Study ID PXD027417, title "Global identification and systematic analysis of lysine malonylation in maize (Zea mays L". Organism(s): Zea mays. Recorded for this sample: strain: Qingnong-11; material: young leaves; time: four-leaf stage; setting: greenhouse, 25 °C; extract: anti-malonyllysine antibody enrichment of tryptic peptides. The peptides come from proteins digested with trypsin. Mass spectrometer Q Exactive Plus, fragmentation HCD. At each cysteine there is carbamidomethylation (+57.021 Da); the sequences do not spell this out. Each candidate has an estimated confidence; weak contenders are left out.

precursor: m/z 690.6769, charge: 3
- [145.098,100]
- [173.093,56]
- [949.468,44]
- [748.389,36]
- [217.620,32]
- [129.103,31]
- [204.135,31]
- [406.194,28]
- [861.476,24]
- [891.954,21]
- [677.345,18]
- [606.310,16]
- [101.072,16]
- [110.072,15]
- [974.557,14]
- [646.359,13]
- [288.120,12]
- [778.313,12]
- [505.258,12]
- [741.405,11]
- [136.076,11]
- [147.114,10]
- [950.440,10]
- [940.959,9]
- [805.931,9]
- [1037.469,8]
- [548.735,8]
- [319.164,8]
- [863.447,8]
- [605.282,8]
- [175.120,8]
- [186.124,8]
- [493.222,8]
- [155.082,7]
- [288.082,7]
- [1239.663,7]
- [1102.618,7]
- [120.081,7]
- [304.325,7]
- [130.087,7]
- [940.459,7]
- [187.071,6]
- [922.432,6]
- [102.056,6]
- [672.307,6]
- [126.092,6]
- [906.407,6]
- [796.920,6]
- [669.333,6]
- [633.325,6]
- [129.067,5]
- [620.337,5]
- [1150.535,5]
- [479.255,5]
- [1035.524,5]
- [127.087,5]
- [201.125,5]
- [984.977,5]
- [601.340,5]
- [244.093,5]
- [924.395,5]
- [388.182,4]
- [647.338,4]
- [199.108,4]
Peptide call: TADGDEGGKHQLIAATVSDGK
Est. probability: 0.99
Other candidates: -
Molecular formula: C85H140N26O34; Monoisotopic mass: 2069.0025 Da; Mass error: +3.1 ppm; Share of listed intensity explained: 77%; Order taken from the database: G7-K9
Identified fragments:
101.072	imm(Q)
102.056	imm(E)
110.072	imm(H)
129.103	y1-18
130.087	y1-17
145.098	a2
147.114	y1
155.082	b2-18
173.093	b2
186.124	y2-18
187.071	int. AD
201.125	int. TV
204.135	y2
244.093	int. ADG
288.082	int. DGD
288.120	b3
319.164	y3
388.182	y4-18
406.194	y4
505.258	y5
548.735	b11^2
605.282	b12^2
606.310	y6
620.337	y12^2
677.345	y7
741.405	y15^2
748.389	y8
796.920	y16-18^2
805.931	y16^2
861.476	y9
863.447	y17^2
891.954	y18^2
940.459	y19-18^2
940.959	y19-17^2
949.468	y19^2
974.557	y10
984.977	y20^2
1035.524	prec^2
1102.618	y11
1239.663	y12